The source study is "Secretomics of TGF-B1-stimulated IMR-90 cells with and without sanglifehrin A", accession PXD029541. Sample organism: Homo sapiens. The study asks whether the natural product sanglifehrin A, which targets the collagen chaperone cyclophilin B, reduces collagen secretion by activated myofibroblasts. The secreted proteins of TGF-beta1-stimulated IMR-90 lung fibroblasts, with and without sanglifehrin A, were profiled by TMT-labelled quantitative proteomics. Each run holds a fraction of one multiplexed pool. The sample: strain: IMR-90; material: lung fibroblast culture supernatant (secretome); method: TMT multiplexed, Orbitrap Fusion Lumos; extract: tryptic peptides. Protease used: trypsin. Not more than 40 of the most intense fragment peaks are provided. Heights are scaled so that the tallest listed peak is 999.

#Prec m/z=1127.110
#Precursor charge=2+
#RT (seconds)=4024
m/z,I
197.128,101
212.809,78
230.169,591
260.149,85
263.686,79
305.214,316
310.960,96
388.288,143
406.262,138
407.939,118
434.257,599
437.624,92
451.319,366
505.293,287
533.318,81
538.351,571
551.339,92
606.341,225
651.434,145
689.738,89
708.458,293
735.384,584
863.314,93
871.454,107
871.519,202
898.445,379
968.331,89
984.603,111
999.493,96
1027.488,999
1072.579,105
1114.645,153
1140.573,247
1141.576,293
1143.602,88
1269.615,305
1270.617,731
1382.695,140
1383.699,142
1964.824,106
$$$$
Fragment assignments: intact tag 305.214, a1 406.262, b1 434.257, y1 451.319, b2 505.293, y2 538.351, b3 606.341, y3 651.434, y4 708.458, b4 735.384, y5 871.519, b5 898.445, y6 984.603, a6 999.493, b6 1027.488, b7 1140.573, b7 iso1 1141.576, b8 1269.615, b9 1382.695, b9 iso1 1383.699
Hits:
- (tmtpro)-EATEYEIELYGISK(tmtpro)	confident, 99%
Chemical formula: C90[13C]14H163N17[15N]4O33; Calculated mass: 2252.2073 Da; Matched intensity: 67%; Cleavages seen: 13 of 13; Protein match: Tenascin (TNC, P24821); Residues: 1682-1695; Measured neutral mass: 2252.205 Da; Residues whose order the peaks leave open: none